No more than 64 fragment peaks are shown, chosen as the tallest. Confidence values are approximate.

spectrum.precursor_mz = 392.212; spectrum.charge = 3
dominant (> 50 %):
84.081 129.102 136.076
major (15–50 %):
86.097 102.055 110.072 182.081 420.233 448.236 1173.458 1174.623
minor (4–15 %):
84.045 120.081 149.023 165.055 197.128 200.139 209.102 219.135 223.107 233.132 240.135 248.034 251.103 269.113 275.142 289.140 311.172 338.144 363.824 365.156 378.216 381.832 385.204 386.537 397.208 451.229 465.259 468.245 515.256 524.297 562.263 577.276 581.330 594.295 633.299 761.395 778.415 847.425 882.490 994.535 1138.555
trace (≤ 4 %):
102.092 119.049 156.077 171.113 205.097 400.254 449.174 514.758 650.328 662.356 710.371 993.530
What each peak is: y1 +Y 182.081, y2 +S 269.113, y3 +K 397.208, y4 +A 468.245, y5 +L 581.330, y6 +E 710.371, y7 +H 847.425, b4 465.259, b4++ 233.132, b5 +E 594.295, b7 +LA 778.415, y2-H2O 251.103, y8-NH3++ 451.229, y9-H2O++ 514.758, y9-NH3++ 515.256, b2-NH3 240.135, b2-H2O++ 120.081, b3-NH3 311.172, b4-NH3 448.236, b5-NH3 577.276, b5-NH3++ 289.140, b7-NH3 761.395, precursor-NH3+++ 386.537, precursor 1174.623, internal-AHE 338.144, internal-LAKS 400.254, imm. E-H2O 84.045, imm. K-NH3 84.081, imm. L/I 86.097, imm. E 102.055, imm. H 110.072, imm. Y 136.076
Potential peptides:
#1 KQAHELAKSY, probability 99%
PTMs: none; Intensity explained: 62%; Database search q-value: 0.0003; Organism: Homo sapiens; Neutral mass: 1173.614 Da; Stretches of unproven order: K1-A3

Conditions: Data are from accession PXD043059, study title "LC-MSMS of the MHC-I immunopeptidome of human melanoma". The sample originates from Homo sapiens. Conditions of this sample: extract: MHC class I immunoprecipitated peptides. Keep in mind that nobody digested this sample with a protease before measuring it. Data acquired on orbitrap.